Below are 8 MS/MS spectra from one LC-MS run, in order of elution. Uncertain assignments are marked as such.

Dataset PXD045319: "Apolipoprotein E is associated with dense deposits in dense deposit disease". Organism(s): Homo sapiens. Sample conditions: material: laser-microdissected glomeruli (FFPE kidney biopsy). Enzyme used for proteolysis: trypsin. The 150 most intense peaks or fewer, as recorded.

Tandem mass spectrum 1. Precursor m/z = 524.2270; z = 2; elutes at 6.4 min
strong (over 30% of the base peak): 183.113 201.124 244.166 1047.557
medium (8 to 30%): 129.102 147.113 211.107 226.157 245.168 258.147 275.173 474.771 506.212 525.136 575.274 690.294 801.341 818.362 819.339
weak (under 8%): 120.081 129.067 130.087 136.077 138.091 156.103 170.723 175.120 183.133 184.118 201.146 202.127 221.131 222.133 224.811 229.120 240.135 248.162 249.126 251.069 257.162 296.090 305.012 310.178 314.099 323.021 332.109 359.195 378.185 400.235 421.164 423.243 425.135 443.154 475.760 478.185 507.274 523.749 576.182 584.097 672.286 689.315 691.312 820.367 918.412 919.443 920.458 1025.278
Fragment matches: [(129.10, "y1-H2O"), (130.09, "y1-NH3"), (147.11, "y1"), (201.12, "a2"), (202.13, "a2 M+1"), (211.11, "b2-H2O"), (226.16, "y2-H2O"), (229.12, "b2"), (244.17, "y2"), (245.17, "y2 M+1"), (314.10, "int(EN[Deamidated]S-H2O)"), (332.11, "int(EN[Deamidated]S)"), (359.20, "y3"), (575.27, "y5"), (672.29, "y6-H2O"), (690.29, "y6"), (801.34, "y7-H2O"), (819.34, "y7"), (918.41, "y8")]
Sequences that fit:
1. EVEN[Deamidated]SEDPK (firm)
Modified residues: deamidation on N4; Monoisotopic mass: 1046.4404 Da; Bond coverage: 7 of 8; Protein match: Vinculin (VCL, P18206); Species: Homo sapiens; Observed mass: 1046.439 Da

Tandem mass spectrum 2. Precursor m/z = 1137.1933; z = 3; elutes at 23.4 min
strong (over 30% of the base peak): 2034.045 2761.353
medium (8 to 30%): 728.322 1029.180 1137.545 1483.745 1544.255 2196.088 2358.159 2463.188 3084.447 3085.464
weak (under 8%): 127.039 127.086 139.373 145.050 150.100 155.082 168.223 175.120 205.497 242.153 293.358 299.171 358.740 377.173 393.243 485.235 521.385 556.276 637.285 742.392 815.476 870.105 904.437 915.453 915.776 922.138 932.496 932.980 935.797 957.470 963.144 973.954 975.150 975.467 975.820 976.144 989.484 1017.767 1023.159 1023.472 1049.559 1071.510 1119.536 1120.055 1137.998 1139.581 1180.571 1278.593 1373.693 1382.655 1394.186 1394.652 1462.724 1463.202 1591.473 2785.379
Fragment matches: no ion series assigned
Sequences that fit: none found
Observed mass: 3408.558 Da

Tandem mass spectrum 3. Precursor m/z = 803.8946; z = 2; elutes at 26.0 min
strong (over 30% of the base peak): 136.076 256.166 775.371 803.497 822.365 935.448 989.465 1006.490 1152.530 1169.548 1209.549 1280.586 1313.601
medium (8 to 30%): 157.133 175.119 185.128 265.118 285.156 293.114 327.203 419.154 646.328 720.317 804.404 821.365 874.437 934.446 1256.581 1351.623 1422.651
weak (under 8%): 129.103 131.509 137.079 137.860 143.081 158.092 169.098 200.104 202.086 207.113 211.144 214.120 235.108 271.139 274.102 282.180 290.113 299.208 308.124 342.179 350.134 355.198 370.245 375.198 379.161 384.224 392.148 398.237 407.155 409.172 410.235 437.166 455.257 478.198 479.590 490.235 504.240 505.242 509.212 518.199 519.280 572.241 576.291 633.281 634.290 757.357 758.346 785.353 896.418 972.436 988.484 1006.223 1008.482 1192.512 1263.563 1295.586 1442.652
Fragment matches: [(136.08, "imm. Y"), (137.08, "imm. Y M+1"), (143.08, "int(AA)"), (157.13, "a2"), (158.09, "y1-NH3"), (175.12, "y1"), (185.13, "b2"), (200.10, "int(AAG)"), (214.12, "int(AAA)"), (256.17, "b3"), (271.14, "int(K[Formyl]N)"), (299.21, "a4"), (327.20, "b4"), (370.25, "a5"), (398.24, "b5"), (407.16, "int(AGYD)"), (455.26, "b6"), (490.24, "y4"), (646.33, "y5"), (757.36, "y6-H2O"), (758.35, "y6-NH3"), (775.37, "y6"), (874.44, "y7"), (972.44, "y8-NH3"), (989.47, "y8"), (1152.53, "y9"), (1192.51, "y10-NH3"), (1209.55, "y10"), (1263.56, "y11-NH3"), (1280.59, "y11"), (1351.62, "y12"), (1422.65, "y13")]
Sequences that fit:
1. ALAAAGYDVEK[Formyl]NNSR (good)
Modified residues: formylation on K11; Monoisotopic mass: 1605.7747 Da; Bond coverage: 11 of 14; Observed mass: 1605.775 Da

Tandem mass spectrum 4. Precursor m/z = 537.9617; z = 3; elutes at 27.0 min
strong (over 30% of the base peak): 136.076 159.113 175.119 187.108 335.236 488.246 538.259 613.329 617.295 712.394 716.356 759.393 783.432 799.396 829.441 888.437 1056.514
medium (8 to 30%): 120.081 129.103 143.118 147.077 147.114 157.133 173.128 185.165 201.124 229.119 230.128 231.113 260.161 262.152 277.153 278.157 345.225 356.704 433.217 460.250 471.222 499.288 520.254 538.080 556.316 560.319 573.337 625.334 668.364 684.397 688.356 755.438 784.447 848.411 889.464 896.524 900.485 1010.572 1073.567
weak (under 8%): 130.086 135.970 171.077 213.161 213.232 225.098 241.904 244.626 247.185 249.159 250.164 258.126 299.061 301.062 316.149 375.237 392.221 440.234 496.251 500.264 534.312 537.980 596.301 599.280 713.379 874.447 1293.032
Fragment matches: [(175.12, "y1"), (244.63, "y4++"), (356.70, "b7++"), (392.22, "b8++"), (471.22, "y4-NH3"), (488.25, "y4"), (499.29, "b5"), (596.30, "b6-NH3"), (599.28, "y5-H2O"), (613.33, "b6"), (617.30, "y5"), (712.39, "b7"), (716.36, "y6"), (755.44, "a8"), (783.43, "b8"), (829.44, "y7"), (896.52, "b9"), (900.49, "y8")]
Sequences that fit:
1. K[Methyl]VGAENVAIVEPSER (fair)
2. KVGAE[Methyl]NVAIVEPSER (speculative)
The site of the modification is ambiguous.
Protein match: Sulfide:quinone oxidoreductase, mitochondrial (SQOR, Q9Y6N5); Species: Homo sapiens; Observed mass: 1610.863 Da

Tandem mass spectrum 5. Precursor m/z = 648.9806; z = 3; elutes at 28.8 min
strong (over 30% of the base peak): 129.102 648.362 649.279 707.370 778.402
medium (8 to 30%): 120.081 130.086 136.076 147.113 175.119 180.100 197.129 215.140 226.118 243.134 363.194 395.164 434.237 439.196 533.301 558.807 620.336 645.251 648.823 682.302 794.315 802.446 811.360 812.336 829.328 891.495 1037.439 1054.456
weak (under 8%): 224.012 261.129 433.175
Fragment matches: [(175.12, "y1"), (226.12, "int(PQ)"), (363.19, "y3"), (434.24, "y4"), (533.30, "y5"), (558.81, "y11++"), (620.34, "y6"), (645.25, "b6"), (707.37, "y7"), (778.40, "y8"), (829.33, "b8"), (891.50, "y9"), (1037.44, "b10-NH3"), (1054.46, "b10")]
Sequences that fit:
1. AN[Deamidated]NSQEPSPQLASSVASTR (tentative)
2. ANN[Deamidated]SQEPSPQLASSVASTR (speculative)
3. ANNSQ[Deamidated]EPSPQLASSVASTR (speculative)
The site of the modification is ambiguous.
Protein match: PDZ and LIM domain protein 5 (PDLIM5, Q96HC4); Species: Homo sapiens; Observed mass: 1943.920 Da

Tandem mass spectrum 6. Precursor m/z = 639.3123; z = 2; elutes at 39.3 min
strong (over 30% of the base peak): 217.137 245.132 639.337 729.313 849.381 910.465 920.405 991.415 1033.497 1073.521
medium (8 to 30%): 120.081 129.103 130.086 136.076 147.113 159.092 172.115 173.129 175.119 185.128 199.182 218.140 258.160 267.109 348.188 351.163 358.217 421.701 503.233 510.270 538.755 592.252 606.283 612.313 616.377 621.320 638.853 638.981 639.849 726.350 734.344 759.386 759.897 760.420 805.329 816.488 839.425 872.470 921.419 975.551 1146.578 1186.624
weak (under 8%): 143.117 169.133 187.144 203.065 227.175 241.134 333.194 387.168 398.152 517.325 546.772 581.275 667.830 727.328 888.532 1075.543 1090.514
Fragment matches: [(129.10, "y1-H2O"), (130.09, "y1-NH3"), (147.11, "y1"), (159.09, "imm. W"), (217.14, "a2"), (218.14, "a2 M+1"), (245.13, "b2"), (333.19, "y2"), (358.22, "b3"), (606.28, "y5"), (734.34, "y6"), (849.38, "y7"), (920.41, "y8"), (1033.50, "y9"), (1146.58, "y10")]
Sequences that fit:
1. MLLADQGQ[Deamidated]SWK (fair)
2. MLLADQ[Deamidated]GQSWK (speculative)
The site of the modification is ambiguous.
Protein match: Glutathione S-transferase P (GSTP1, P09211); Species: Homo sapiens; Observed mass: 1276.610 Da

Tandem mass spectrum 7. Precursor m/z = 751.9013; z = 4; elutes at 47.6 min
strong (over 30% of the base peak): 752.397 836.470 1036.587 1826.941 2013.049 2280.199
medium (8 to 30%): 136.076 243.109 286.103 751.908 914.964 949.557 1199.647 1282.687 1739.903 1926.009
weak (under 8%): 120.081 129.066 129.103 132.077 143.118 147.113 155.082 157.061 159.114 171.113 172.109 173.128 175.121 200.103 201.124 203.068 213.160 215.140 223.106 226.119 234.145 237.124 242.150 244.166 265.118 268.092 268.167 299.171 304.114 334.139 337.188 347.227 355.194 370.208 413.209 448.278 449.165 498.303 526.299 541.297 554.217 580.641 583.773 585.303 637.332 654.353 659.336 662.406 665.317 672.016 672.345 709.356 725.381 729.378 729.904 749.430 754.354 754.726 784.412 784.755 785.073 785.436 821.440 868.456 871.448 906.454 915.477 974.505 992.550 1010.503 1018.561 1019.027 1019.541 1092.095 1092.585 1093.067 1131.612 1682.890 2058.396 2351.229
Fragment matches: [(120.08, "imm. F"), (129.10, "y1-H2O"), (143.12, "int(IG-CO)"), (147.11, "y1"), (155.08, "int(PG)"), (171.11, "int(IG)"), (172.11, "int(QA-CO)"), (173.13, "int(LS-CO)"), (200.10, "int(QA)"), (201.12, "int(LS)"), (226.12, "int(PQ)"), (242.15, "int(QI)"), (243.11, "b3"), (244.17, "y2"), (268.17, "int(PGL)"), (299.17, "int(GQI)"), (370.21, "int(GLQA)"), (413.21, "b5"), (498.30, "a6"), (526.30, "b6"), (541.30, "int(PGLSVS)"), (580.64, "y17+++"), (637.33, "b7-NH3"), (654.35, "b7"), (784.41, "y24+++"), (871.45, "b19++"), (992.55, "b11"), (1131.61, "y23-H2O++"), (1682.89, "y16"), (1739.90, "y17"), (1826.94, "y18"), (1926.01, "y19"), (2013.05, "y20"), (2280.20, "y23"), (2351.23, "y24")]
Sequences that fit:
1. GGQIGLQAPGLSVSGPQGHLESGSGK[Methyl]VTFPK (fair)
2. GGQIGLQAPGLSVSGPQGHLE[Methyl]SGSGKVTFPK (speculative)
The site of the modification is ambiguous.
Protein match: Neuroblast differentiation-associated protein AHNAK (AHNAK, Q09666); Species: Homo sapiens; Observed mass: 3003.576 Da

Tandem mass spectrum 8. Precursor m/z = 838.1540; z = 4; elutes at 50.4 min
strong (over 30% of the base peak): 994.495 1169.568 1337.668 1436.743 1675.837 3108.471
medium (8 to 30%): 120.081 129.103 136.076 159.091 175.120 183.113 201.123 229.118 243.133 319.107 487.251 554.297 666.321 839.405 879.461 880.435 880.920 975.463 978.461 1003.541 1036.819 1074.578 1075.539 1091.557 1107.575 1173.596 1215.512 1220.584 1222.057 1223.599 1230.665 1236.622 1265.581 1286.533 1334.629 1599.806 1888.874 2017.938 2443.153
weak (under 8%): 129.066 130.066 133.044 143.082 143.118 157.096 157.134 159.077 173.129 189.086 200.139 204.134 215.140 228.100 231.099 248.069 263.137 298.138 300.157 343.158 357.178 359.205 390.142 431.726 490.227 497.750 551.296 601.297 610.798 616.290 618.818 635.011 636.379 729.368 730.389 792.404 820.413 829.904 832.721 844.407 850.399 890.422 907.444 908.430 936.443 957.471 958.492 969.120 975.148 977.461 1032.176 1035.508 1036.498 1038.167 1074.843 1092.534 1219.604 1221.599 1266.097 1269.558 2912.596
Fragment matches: [(129.07, "b2"), (133.04, "imm. C(cam)"), (136.08, "imm. Y"), (173.13, "int(VT-CO)"), (175.12, "y1"), (183.11, "int(VT-H2O)"), (201.12, "int(VT)"), (215.14, "int(LE-CO)"), (229.12, "int(ID)"), (231.10, "int(TE)"), (243.13, "int(LE)"), (300.16, "int(AID)"), (357.18, "b4"), (431.73, "y7-NH3++"), (497.75, "y8++"), (554.30, "y9++"), (601.30, "b13-H2O++"), (618.82, "y10++"), (636.38, "y5"), (879.46, "y7"), (880.44, "y14++"), (890.42, "b9-NH3"), (936.44, "y15-NH3++"), (977.46, "y8-NH3"), (994.50, "y8"), (1036.82, "y27+++"), (1091.56, "b11"), (1092.53, "y18-H2O++"), (1107.58, "y9"), (1169.57, "b22-H2O++"), (1219.60, "b13"), (1222.06, "y21++"), (1236.62, "y10"), (1265.58, "y22++"), (1337.67, "y11"), (1436.74, "y12"), (1599.81, "y13"), (1888.87, "y15"), (2017.94, "y16"), (2443.15, "y21"), (3108.47, "y27")]
Sequences that fit:
1. GAIDAK[Formyl]VHSPSGALEEC[Carbamidomethyl]YVTEIDQDKYAVR (good)
Modified residues: formylation on K6 and carbamidomethylation on C17; Monoisotopic mass: 3348.5932 Da; Bond coverage: 19 of 29; Protein match: Filamin-A (FLNA, P21333); Species: Homo sapiens; Observed mass: 3348.587 Da